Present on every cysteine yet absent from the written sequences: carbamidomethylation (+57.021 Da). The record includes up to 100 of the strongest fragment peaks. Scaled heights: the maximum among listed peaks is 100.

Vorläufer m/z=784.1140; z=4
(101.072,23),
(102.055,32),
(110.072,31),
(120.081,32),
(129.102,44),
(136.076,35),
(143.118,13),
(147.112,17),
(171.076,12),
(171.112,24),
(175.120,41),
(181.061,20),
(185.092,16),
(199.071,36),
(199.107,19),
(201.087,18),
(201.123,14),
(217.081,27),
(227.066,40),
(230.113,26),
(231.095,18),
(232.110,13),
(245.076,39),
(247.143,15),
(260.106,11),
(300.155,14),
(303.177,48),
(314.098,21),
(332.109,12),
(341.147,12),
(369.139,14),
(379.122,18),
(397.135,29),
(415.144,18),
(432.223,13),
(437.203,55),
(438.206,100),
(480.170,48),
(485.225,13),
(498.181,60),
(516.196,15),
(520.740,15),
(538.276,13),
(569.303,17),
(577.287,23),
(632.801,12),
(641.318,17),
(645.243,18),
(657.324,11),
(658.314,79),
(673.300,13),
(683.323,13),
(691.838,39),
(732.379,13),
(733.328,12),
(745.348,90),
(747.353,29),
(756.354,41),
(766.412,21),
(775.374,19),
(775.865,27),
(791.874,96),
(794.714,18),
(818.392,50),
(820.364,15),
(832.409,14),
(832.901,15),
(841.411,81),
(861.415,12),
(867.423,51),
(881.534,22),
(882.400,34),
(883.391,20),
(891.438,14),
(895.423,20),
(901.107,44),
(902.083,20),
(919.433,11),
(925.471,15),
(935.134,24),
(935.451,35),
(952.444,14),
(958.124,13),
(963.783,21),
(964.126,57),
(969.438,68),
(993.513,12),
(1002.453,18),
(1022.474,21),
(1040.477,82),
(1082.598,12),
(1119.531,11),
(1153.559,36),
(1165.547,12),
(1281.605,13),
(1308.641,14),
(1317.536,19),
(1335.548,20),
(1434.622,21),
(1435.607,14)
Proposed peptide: EDSTTFANREDSVVAETQLASHSPEEQR
P(correct): 0.99
PTMs: none | Precursor mass error: +1.2 ppm | Matched intensity: 62% | Organism: Mus musculus | Measured neutral mass: 3132.427 Da | Residues whose order the peaks leave open: E1-D2, N8-V13, P24-E25
Fragment ions: y1 +R = 175.120 | y2 +Q = 303.177 | y3 +E = 432.223 | y5 +PE = 658.314 | y6 +S = 745.348 | y7 +H = 882.400 | y8 +S = 969.438 | y8^2 = 485.225 | y9 +A = 1040.477 | y9^2 = 520.740 | y10 +L = 1153.559 | y10^2 = 577.287 | y11 +Q = 1281.605 | y11^2 = 641.318 | y12^2 +T = 691.838 | y13^2 +E = 756.354 | y14^2 +A = 791.874 | y15^2 +V = 841.411 | y21^3 = 794.714 | y22^3 +A = 818.392 | y23^3 +F = 867.423 | y24^3 +T = 901.107 | y26^3 +ST = 963.783 | b2 +ED = 245.076 | b3 +S = 332.109 | y9-H2O = 1022.474 | y11-NH3^2 = 632.801 | y12-NH3^2 = 683.323 | y13-H2O^2 = 747.353 | y15-H2O^2 = 832.409 | y15-NH3^2 = 832.901 | b2-H2O = 227.066 | b3-H2O = 314.098 | b4-H2O = 415.144 | b5-H2O = 516.196 | b12-H2O = 1335.548 | b13-H2O = 1434.622 | b13-NH3 = 1435.607 | a1 = 102.055 | a2 = 217.081 | VA-CO internal = 143.118 | VA internal = 171.112 | SP internal = 185.092 | AE internal = 201.087 | TQ internal = 230.113 | VAE internal = 300.155 | STTF internal = 437.203 | imm(Q) = 101.072 | imm(H) = 110.072 | imm(F) = 120.081 | y26^3 iso1 = 964.126

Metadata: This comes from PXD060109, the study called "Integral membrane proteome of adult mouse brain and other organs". organism=Mus musculus. Sample conditions: genotype: wild type; material: lung; extract: integral membrane fraction (carbonate-extracted); time: adult. The digest was prepared with trypsin.